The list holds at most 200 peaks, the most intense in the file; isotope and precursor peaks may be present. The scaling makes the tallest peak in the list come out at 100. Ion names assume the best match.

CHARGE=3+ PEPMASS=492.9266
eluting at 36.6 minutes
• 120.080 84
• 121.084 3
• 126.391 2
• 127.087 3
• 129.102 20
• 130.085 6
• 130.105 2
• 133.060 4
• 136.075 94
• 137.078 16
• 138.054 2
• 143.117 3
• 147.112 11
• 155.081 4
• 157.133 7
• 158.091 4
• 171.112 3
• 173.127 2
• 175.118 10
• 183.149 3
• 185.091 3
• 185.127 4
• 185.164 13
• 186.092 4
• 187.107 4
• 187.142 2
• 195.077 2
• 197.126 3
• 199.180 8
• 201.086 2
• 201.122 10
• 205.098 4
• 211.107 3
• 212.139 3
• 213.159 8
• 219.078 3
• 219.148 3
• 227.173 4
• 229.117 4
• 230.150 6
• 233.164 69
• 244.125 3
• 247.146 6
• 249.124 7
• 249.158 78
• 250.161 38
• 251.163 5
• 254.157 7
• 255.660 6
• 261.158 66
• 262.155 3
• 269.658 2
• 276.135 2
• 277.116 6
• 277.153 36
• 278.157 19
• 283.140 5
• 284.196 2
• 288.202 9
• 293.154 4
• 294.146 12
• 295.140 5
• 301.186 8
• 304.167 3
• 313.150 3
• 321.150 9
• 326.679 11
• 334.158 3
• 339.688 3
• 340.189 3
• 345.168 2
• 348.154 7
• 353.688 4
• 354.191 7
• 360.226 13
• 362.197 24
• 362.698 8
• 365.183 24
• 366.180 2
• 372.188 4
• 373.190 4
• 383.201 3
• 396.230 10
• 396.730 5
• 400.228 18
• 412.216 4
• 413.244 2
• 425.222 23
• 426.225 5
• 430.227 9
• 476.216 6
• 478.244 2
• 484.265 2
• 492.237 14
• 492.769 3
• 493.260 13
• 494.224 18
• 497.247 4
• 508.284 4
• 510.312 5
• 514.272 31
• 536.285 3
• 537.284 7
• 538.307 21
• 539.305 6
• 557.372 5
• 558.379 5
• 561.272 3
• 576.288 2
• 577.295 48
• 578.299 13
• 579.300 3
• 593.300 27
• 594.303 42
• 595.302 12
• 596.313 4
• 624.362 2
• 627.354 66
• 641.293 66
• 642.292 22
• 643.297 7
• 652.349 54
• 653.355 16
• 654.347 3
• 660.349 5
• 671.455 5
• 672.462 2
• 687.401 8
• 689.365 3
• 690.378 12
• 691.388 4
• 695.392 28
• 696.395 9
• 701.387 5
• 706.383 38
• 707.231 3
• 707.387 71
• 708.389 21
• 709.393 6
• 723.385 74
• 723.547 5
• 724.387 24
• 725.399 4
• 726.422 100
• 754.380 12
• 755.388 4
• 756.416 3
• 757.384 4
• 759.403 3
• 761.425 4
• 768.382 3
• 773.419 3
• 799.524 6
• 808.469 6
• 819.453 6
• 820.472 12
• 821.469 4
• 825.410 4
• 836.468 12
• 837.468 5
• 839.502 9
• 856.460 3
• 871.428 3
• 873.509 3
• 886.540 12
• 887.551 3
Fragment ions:
ion	m/z
y1	147.11
y2	294.15
y3	365.18
y5	641.29
y5(2+)	321.15
y6	754.38
y7	825.41
b2	254.16
b4	425.22
b5	538.31
b5(2+)	269.66
b6	652.35
b6(2+)	326.68
b7	723.39
b7(2+)	362.20
b8	836.47
y1-H2O	129.10
y1-NH3	130.09
y2-CH4SO	230.15
y2-H2O	276.14
y2-NH3	277.12
y3-CH4SO	301.19
y3-NH3	348.15
y4-CH4SO	430.23
y4-H2O	476.22
y5-CH4SO	577.30
y6-CH4SO	690.38
a5	510.31
a7	695.39
a8	808.47
immonium F	120.08
immonium F 13C	121.08
y1-H2O 13C	130.11
b7(2+) 13C	362.70
b4 13C	426.23
y5-CH4SO 13C	578.30
y5-CH4SO 13C2	579.30
y5 13C	642.29
y5 13C2	643.30
b6 13C	653.36
a7 13C	696.40
b7 13C	724.39
y6 13C	755.39
b8 13C	837.47
Matches:
  RPNGLNAIFEAM(ox)K (prob. 99%)
Mass error: +1.7 ppm; Intensity explained: 36%; Bond coverage: 9 of 12; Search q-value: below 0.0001; Protein match: glutamine synthetase (gln-5, Q9XVU2); Taxon: Caenorhabditis elegans; Residues the ladder does not order: R1-P2, N3-G4, F9-E10

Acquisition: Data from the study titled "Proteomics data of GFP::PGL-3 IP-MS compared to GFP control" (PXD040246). The sample material stems from Caenorhabditis elegans. Conditions of this sample: material: embryos; treatment: heat stress (26 °C); extract: GFP-Trap immunoprecipitation. Enzymatic digestion was performed using trypsin. Acquired on Orbitrap Exploris 480 with HCD.